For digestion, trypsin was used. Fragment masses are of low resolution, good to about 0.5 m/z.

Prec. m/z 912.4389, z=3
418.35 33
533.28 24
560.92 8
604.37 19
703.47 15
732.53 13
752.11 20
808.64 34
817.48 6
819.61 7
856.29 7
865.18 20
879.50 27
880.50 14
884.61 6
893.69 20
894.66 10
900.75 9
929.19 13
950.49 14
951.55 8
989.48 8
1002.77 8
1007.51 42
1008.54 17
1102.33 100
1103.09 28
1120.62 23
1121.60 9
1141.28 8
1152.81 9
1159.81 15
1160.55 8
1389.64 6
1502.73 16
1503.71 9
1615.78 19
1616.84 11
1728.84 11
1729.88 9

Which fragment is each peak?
[(418.35, "y(4)"), (533.28, "y(5)"), (732.53, "y(7)"), (879.50, "y(8)"), (950.49, "y(9)"), (1007.51, "y(10)"), (1120.62, "y(11)"), (560.92, "y(11)++"), (1152.81, "y(23)++"), (703.47, "b(8)"), (817.48, "b(9)"), (989.48, "b(11)"), (1389.64, "b(15)"), (1502.73, "b(16)"), (752.11, "b(16)++"), (1615.78, "b(17)"), (808.64, "b(17)++"), (1728.84, "b(18)"), (893.69, "b(19)++"), (929.19, "b(20)++"), (1002.77, "b(21)++"), (1102.33, "b(23)++"), (1159.81, "b(24)++"), (884.61, "b(19)-H2O++"), (604.37, "y(6) or b(7)"), (865.18, "b(18)++ or y(17)-H2O++"), (880.50, "y(8) 13C"), (951.55, "y(9) 13C"), (1008.54, "y(10) 13C"), (1121.60, "y(11) 13C"), (1503.71, "b(16) 13C"), (1616.84, "b(17) 13C"), (1729.88, "b(18) 13C")]

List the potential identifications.
SVSSAGDVNGDGLDDLIIGAFQADPSSK
Match probability: 99%

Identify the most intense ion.
m/z: 1102.33 | Ion: b(23)++ | Description: the first 23 residues (SVSSAGDVNGDGLDDLIIGAFQA), charge 2+

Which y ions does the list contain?
y4, y5, y7, y8, y9, y10, y11 and y23.

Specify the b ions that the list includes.
b8, b9, b11, b15, b16, b17, b18, b19, b20, b21, b23 and b24.